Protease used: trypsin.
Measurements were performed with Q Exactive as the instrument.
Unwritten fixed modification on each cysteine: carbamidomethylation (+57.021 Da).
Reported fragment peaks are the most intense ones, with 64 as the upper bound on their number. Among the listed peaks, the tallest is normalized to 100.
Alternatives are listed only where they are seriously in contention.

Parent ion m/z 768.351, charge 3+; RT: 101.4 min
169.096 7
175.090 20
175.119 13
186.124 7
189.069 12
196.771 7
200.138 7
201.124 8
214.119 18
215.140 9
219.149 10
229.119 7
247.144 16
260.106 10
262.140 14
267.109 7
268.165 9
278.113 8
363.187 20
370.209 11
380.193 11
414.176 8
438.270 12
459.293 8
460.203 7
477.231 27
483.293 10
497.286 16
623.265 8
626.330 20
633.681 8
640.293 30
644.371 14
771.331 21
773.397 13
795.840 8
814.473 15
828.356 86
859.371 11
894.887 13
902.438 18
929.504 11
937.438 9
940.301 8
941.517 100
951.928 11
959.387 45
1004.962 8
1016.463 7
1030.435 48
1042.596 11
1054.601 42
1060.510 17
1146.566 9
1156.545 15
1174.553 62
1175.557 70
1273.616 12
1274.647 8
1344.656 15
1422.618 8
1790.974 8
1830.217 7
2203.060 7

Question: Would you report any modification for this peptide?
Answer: No, there is none to report.

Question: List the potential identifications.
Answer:
* FVIHEFEGTGGVAMGMYNTDK - 0.99

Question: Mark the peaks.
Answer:
189.069  int. MG
214.119  int. GGV
219.149  a2
247.144  b2
260.106  int. AMG
262.140  y2
267.109  int. HE
278.113  int. YN
363.187  y3
380.193  int. IHE
414.176  int. HEF
460.203  y4-NH3
477.231  y4
497.286  b4
623.265  y5-NH3
626.330  b5
640.293  y5
771.331  y6
773.397  b6
828.356  y7
894.887  y17-H2O²⁺
902.438  b7
959.387  y8
1030.435  y9
1060.510  b9
1156.545  b11-H2O
1174.553  b11
1175.557  b11 isotope
1273.616  b12
1344.656  b13

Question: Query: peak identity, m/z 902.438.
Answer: The ion b7 gives the peak at m/z 902.438; it corresponds to the first 7 residues (FVIHEFE), charge 1+.